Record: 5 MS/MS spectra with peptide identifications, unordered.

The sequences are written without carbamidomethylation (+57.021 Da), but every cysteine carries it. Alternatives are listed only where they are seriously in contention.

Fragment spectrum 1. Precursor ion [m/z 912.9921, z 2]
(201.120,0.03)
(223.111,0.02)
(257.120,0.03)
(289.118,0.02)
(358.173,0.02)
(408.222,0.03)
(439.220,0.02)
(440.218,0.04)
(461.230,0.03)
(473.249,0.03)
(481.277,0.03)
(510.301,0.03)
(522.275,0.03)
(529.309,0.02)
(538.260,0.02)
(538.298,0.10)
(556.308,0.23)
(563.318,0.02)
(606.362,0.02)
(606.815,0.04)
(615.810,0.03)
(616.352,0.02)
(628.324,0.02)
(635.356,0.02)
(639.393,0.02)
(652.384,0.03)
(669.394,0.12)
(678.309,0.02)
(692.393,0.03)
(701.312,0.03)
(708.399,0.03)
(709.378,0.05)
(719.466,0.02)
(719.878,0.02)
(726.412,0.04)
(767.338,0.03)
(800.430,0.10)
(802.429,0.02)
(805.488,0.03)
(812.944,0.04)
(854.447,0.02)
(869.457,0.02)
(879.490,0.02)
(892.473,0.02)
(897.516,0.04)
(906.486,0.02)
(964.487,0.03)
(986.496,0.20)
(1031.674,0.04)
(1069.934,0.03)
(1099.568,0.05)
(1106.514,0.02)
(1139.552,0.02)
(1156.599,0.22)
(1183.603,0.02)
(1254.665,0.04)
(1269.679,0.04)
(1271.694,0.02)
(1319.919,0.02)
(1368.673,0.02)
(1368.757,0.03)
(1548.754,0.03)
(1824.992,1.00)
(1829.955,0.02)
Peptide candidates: {"TVAANVIGIGEPSRPSEK": 0.90}
Calculated mass: 1823.9741 Da
Explained intensity: 68%
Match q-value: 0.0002
From protein: Contactin-4 (CNTN4, Q8IWV2)
Location: 674-691
Organism: Homo sapiens
Stretches of unproven order: T1-V2, A3-N5, G10-E11, P12-S13, R14-K18
Matched peaks:
(201.120,0.03) (b(2))
(223.111,0.02) (?)
(257.120,0.03) (?)
(289.118,0.02) (?)
(358.173,0.02) (?)
(408.222,0.03) (?)
(439.220,0.02) (?)
(440.218,0.04) (b(5)-17)
(461.230,0.03) (?)
(473.249,0.03) (?)
(481.277,0.03) (?)
(510.301,0.03) (?)
(522.275,0.03) (?)
(529.309,0.02) (?)
(538.260,0.02) (?)
(538.298,0.10) (b(6)-18)
(556.308,0.23) (b(6))
(563.318,0.02) (?)
(606.362,0.02) (?)
(606.815,0.04) (?)
(615.810,0.03) (?)
(616.352,0.02) (y(5))
(628.324,0.02) (?)
(635.356,0.02) (y(12)(2+))
(639.393,0.02) (?)
(652.384,0.03) (?)
(669.394,0.12) (b(7))
(678.309,0.02) (?)
(692.393,0.03) (?)
(701.312,0.03) (?)
(708.399,0.03) (b(8)-18)
(709.378,0.05) (b(8)-17)
(719.466,0.02) (?)
(719.878,0.02) (?)
(726.412,0.04) (b(8))
(767.338,0.03) (?)
(800.430,0.10) (y(7))
(802.429,0.02) (?)
(805.488,0.03) (?)
(812.944,0.04) (y(16)(2+))
(854.447,0.02) (?)
(869.457,0.02) (?)
(879.490,0.02) (b(10)-17)
(892.473,0.02) (?)
(897.516,0.04) (?)
(906.486,0.02) (?)
(964.487,0.03) (?)
(986.496,0.20) (y(9))
(1031.674,0.04) (?)
(1069.934,0.03) (?)
(1099.568,0.05) (y(10))
(1106.514,0.02) (?)
(1139.552,0.02) (y(11)-17)
(1156.599,0.22) (y(11))
(1183.603,0.02) (?)
(1254.665,0.04) (?)
(1269.679,0.04) (y(12))
(1271.694,0.02) (?)
(1319.919,0.02) (?)
(1368.673,0.02) (?)
(1368.757,0.03) (y(13))
(1548.754,0.03) (?)
(1824.992,1.00) (precursor)
(1829.955,0.02) (?)

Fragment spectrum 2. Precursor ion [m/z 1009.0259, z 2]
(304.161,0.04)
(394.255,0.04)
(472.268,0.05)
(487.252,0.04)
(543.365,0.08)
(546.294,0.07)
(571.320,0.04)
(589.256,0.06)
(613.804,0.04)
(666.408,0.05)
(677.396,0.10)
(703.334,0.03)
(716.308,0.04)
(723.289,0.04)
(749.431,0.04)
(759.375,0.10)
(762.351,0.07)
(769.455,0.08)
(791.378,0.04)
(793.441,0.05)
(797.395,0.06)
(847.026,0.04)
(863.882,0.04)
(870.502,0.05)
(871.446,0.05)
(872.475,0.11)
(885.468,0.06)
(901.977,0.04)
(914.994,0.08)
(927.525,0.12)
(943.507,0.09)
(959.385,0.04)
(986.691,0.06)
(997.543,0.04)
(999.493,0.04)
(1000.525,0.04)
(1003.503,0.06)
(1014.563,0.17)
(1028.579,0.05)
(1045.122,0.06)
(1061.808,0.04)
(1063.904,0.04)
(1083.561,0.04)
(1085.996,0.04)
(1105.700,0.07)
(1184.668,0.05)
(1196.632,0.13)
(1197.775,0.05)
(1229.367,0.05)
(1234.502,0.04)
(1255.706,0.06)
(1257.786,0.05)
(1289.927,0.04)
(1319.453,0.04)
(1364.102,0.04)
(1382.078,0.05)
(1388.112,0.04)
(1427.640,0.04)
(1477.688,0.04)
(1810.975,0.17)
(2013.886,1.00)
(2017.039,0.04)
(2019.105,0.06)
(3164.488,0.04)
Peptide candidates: {"GMPFSELAGLSGTPEGLVVR": 0.90}
Calculated mass: 2016.0350 Da
Explained intensity: 25%
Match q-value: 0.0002
From protein: Superkiller complex protein 2 (SKIC2, Q15477)
Location: 1179-1198
Organism: Homo sapiens
Stretches of unproven order: G1-M2, P3-S5, E6-L7, G9-L10, P14-E15, G16-R20
Matched peaks:
(304.161,0.04) (?)
(394.255,0.04) (?)
(472.268,0.05) (?)
(487.252,0.04) (?)
(543.365,0.08) (y(5))
(546.294,0.07) (?)
(571.320,0.04) (?)
(589.256,0.06) (?)
(613.804,0.04) (?)
(666.408,0.05) (?)
(677.396,0.10) (?)
(703.334,0.03) (?)
(716.308,0.04) (?)
(723.289,0.04) (?)
(749.431,0.04) (y(15)(2+))
(759.375,0.10) (?)
(762.351,0.07) (b(7))
(769.455,0.08) (y(7))
(791.378,0.04) (?)
(793.441,0.05) (?)
(797.395,0.06) (?)
(847.026,0.04) (?)
(863.882,0.04) (?)
(870.502,0.05) (y(8))
(871.446,0.05) (?)
(872.475,0.11) (?)
(885.468,0.06) (?)
(901.977,0.04) (?)
(914.994,0.08) (y(18)(2+))
(927.525,0.12) (y(9))
(943.507,0.09) (?)
(959.385,0.04) (?)
(986.691,0.06) (?)
(997.543,0.04) (y(10)-17)
(999.493,0.04) (?)
(1000.525,0.04) (precursor-17(2+))
(1003.503,0.06) (b(10))
(1014.563,0.17) (y(10))
(1028.579,0.05) (?)
(1045.122,0.06) (?)
(1061.808,0.04) (?)
(1063.904,0.04) (?)
(1083.561,0.04) (?)
(1085.996,0.04) (?)
(1105.700,0.07) (?)
(1184.668,0.05) (y(12))
(1196.632,0.13) (?)
(1197.775,0.05) (?)
(1229.367,0.05) (?)
(1234.502,0.04) (?)
(1255.706,0.06) (y(13))
(1257.786,0.05) (?)
(1289.927,0.04) (?)
(1319.453,0.04) (?)
(1364.102,0.04) (?)
(1382.078,0.05) (?)
(1388.112,0.04) (?)
(1427.640,0.04) (?)
(1477.688,0.04) (?)
(1810.975,0.17) (y(18)-18)
(2013.886,1.00) (?)
(2017.039,0.04) (precursor)
(2019.105,0.06) (?)
(3164.488,0.04) (?)

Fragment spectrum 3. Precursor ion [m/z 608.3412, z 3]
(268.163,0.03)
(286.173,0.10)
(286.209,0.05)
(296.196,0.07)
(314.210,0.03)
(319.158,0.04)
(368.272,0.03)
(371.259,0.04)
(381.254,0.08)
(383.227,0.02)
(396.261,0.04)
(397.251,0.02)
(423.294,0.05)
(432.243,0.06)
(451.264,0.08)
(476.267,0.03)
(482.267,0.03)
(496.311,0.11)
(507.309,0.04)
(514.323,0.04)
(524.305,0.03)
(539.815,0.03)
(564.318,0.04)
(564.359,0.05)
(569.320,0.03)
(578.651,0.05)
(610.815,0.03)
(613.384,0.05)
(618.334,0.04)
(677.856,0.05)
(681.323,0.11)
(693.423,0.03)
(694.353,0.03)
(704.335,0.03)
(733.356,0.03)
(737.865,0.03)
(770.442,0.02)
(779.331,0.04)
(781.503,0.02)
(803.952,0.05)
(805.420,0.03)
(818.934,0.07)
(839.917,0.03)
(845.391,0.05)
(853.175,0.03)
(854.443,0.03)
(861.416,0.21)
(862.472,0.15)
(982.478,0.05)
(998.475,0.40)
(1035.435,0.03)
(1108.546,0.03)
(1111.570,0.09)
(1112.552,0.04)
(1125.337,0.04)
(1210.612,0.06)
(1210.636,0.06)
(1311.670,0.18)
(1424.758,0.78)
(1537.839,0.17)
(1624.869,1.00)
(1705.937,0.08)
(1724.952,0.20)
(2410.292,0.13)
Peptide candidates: {"VVPTTDHIDTEKLKAR": 0.85, "another sequence or form": 0.15}
Calculated mass: 1821.9949 Da
Explained intensity: 24%
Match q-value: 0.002
From protein: TIP41-like protein (TIPRL, O75663)
Location: 129-144
Organism: Homo sapiens
Stretches of unproven order: T5-I8, D9-R16
Matched peaks:
(268.163,0.03) (?)
(286.173,0.10) (?)
(286.209,0.05) (?)
(296.196,0.07) (b(3))
(314.210,0.03) (?)
(319.158,0.04) (?)
(368.272,0.03) (?)
(371.259,0.04) (?)
(381.254,0.08) (?)
(383.227,0.02) (?)
(396.261,0.04) (?)
(397.251,0.02) (b(4))
(423.294,0.05) (?)
(432.243,0.06) (b(8)(2+))
(451.264,0.08) (?)
(476.267,0.03) (?)
(482.267,0.03) (?)
(496.311,0.11) (?)
(507.309,0.04) (?)
(514.323,0.04) (?)
(524.305,0.03) (?)
(539.815,0.03) (?)
(564.318,0.04) (?)
(564.359,0.05) (?)
(569.320,0.03) (?)
(578.651,0.05) (?)
(610.815,0.03) (?)
(613.384,0.05) (?)
(618.334,0.04) (?)
(677.856,0.05) (?)
(681.323,0.11) (?)
(693.423,0.03) (?)
(694.353,0.03) (?)
(704.335,0.03) (?)
(733.356,0.03) (?)
(737.865,0.03) (?)
(770.442,0.02) (?)
(779.331,0.04) (?)
(781.503,0.02) (?)
(803.952,0.05) (?)
(805.420,0.03) (?)
(818.934,0.07) (?)
(839.917,0.03) (?)
(845.391,0.05) (?)
(853.175,0.03) (?)
(854.443,0.03) (?)
(861.416,0.21) (?)
(862.472,0.15) (y(15)(2+))
(982.478,0.05) (?)
(998.475,0.40) (?)
(1035.435,0.03) (?)
(1108.546,0.03) (?)
(1111.570,0.09) (?)
(1112.552,0.04) (?)
(1125.337,0.04) (?)
(1210.612,0.06) (?)
(1210.636,0.06) (?)
(1311.670,0.18) (?)
(1424.758,0.78) (?)
(1537.839,0.17) (?)
(1624.869,1.00) (y(14))
(1705.937,0.08) (y(15)-18)
(1724.952,0.20) (?)
(2410.292,0.13) (?)

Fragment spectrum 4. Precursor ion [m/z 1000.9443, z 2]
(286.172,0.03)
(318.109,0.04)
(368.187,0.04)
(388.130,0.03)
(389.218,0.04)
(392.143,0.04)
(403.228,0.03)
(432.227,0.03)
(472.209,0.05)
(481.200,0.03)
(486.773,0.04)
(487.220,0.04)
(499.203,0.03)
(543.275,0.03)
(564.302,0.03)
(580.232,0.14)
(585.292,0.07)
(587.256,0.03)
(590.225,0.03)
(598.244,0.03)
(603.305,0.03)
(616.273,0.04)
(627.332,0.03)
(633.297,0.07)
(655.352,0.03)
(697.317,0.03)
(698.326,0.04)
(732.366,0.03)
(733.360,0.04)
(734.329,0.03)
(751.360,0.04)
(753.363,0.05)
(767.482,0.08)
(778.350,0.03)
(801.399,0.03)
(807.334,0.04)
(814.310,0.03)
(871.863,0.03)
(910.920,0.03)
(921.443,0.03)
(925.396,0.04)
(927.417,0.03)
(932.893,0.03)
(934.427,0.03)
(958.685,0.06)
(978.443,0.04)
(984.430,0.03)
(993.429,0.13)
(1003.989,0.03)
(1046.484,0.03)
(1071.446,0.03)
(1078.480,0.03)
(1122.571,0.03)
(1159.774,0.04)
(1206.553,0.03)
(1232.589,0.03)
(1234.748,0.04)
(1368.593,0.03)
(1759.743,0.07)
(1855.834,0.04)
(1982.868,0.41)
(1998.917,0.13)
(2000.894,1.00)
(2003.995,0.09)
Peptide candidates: {"QIFDEYENETFLCHR": 0.90}
Calculated mass: 1999.8734 Da
Explained intensity: 38%
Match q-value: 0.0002
From protein: MOB-like protein phocein (MOB4, Q9Y3A3)
Location: 176-190
Organism: Homo sapiens
Stretches of unproven order: Q1-I2, D4-E5, Y6-E7, N8-T10, C13-R15
Matched peaks:
(286.172,0.03) (?)
(318.109,0.04) (?)
(368.187,0.04) (?)
(388.130,0.03) (?)
(389.218,0.04) (b(3))
(392.143,0.04) (?)
(403.228,0.03) (?)
(432.227,0.03) (?)
(472.209,0.05) (y(3))
(481.200,0.03) (?)
(486.773,0.04) (?)
(487.220,0.04) (b(4)-17)
(499.203,0.03) (?)
(543.275,0.03) (?)
(564.302,0.03) (?)
(580.232,0.14) (?)
(585.292,0.07) (y(4))
(587.256,0.03) (?)
(590.225,0.03) (?)
(598.244,0.03) (?)
(603.305,0.03) (?)
(616.273,0.04) (b(5)-17)
(627.332,0.03) (?)
(633.297,0.07) (b(5))
(655.352,0.03) (?)
(697.317,0.03) (?)
(698.326,0.04) (?)
(732.366,0.03) (y(5))
(733.360,0.04) (?)
(734.329,0.03) (?)
(751.360,0.04) (?)
(753.363,0.05) (?)
(767.482,0.08) (?)
(778.350,0.03) (b(6)-18)
(801.399,0.03) (?)
(807.334,0.04) (?)
(814.310,0.03) (?)
(871.863,0.03) (y(13)-17(2+))
(910.920,0.03) (?)
(921.443,0.03) (?)
(925.396,0.04) (b(7))
(927.417,0.03) (?)
(932.893,0.03) (?)
(934.427,0.03) (?)
(958.685,0.06) (?)
(978.443,0.04) (?)
(984.430,0.03) (?)
(993.429,0.13) (?)
(1003.989,0.03) (?)
(1046.484,0.03) (?)
(1071.446,0.03) (?)
(1078.480,0.03) (?)
(1122.571,0.03) (?)
(1159.774,0.04) (?)
(1206.553,0.03) (?)
(1232.589,0.03) (?)
(1234.748,0.04) (?)
(1368.593,0.03) (y(10))
(1759.743,0.07) (y(13))
(1855.834,0.04) (?)
(1982.868,0.41) (?)
(1998.917,0.13) (?)
(2000.894,1.00) (precursor)
(2003.995,0.09) (?)

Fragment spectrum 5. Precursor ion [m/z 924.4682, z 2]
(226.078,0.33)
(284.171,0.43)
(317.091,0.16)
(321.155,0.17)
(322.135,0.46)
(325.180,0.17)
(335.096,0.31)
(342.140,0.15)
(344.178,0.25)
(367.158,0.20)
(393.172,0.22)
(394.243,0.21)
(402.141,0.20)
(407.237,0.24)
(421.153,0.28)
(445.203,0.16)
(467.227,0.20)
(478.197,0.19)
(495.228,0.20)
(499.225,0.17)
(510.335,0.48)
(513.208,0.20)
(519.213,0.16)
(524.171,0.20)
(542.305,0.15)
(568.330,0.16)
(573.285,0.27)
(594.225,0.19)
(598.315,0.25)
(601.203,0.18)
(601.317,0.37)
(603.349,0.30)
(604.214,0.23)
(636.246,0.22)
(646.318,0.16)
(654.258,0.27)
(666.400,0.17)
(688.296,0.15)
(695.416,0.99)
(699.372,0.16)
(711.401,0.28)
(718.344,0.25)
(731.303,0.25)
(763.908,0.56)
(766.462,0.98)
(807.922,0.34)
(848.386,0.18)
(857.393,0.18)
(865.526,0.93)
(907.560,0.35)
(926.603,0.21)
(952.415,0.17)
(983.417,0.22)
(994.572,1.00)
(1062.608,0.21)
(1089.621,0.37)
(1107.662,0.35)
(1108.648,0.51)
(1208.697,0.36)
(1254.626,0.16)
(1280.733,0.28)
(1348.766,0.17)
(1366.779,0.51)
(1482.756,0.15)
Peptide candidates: {"SFSCSATLEVAGQLIHK": 0.99}
Calculated mass: 1846.9247 Da
Explained intensity: 41%
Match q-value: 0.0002
From protein: Intercellular adhesion molecule 1 (ICAM1, P05362)
Location: 368-384
Organism: Homo sapiens
Stretches of unproven order: S1-S3, S5-A6, G12-Q13, H16-K17
Matched peaks:
(226.078,0.33) (?)
(284.171,0.43) (y(2))
(317.091,0.16) (?)
(321.155,0.17) (?)
(322.135,0.46) (b(3))
(325.180,0.17) (?)
(335.096,0.31) (?)
(342.140,0.15) (?)
(344.178,0.25) (?)
(367.158,0.20) (?)
(393.172,0.22) (?)
(394.243,0.21) (?)
(402.141,0.20) (?)
(407.237,0.24) (?)
(421.153,0.28) (?)
(445.203,0.16) (?)
(467.227,0.20) (?)
(478.197,0.19) (?)
(495.228,0.20) (?)
(499.225,0.17) (?)
(510.335,0.48) (y(4))
(513.208,0.20) (?)
(519.213,0.16) (?)
(524.171,0.20) (?)
(542.305,0.15) (?)
(568.330,0.16) (?)
(573.285,0.27) (?)
(594.225,0.19) (?)
(598.315,0.25) (?)
(601.203,0.18) (?)
(601.317,0.37) (?)
(603.349,0.30) (?)
(604.214,0.23) (?)
(636.246,0.22) (?)
(646.318,0.16) (?)
(654.258,0.27) (?)
(666.400,0.17) (?)
(688.296,0.15) (?)
(695.416,0.99) (y(6))
(699.372,0.16) (?)
(711.401,0.28) (?)
(718.344,0.25) (?)
(731.303,0.25) (?)
(763.908,0.56) (y(14)(2+))
(766.462,0.98) (y(7))
(807.922,0.34) (?)
(848.386,0.18) (?)
(857.393,0.18) (?)
(865.526,0.93) (y(8))
(907.560,0.35) (?)
(926.603,0.21) (?)
(952.415,0.17) (?)
(983.417,0.22) (b(9))
(994.572,1.00) (y(9))
(1062.608,0.21) (?)
(1089.621,0.37) (y(10)-18)
(1107.662,0.35) (y(10))
(1108.648,0.51) (?)
(1208.697,0.36) (y(11))
(1254.626,0.16) (?)
(1280.733,0.28) (?)
(1348.766,0.17) (y(13)-18)
(1366.779,0.51) (y(13))
(1482.756,0.15) (?)

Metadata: The sample material stems from Homo sapiens. The proteins had been digested by trypsin. Spectrometer: timsTOF Pro. These are deconvoluted peaks, so an ion of higher charge, the precursor included, can appear at its 1+ m/z.